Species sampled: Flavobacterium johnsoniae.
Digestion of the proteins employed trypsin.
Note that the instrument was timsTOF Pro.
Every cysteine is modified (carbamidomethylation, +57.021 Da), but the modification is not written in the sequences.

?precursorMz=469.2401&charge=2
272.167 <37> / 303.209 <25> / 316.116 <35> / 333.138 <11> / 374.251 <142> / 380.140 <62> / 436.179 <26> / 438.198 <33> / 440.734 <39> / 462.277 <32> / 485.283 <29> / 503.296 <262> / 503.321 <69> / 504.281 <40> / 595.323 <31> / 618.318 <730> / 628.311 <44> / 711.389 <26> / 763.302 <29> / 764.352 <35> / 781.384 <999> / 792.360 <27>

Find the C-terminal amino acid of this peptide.
Arginine [R].

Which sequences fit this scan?
GVYDEAKR
Posterior probability: 99%

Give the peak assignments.
781.384: y6, 618.318: y5, 503.296: y4, 374.251: y3, 440.734: y7++, 316.116: int DEA, 764.352: y6-NH3, 485.283: y4-H2O, 303.209: y2

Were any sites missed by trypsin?
1, located after K7.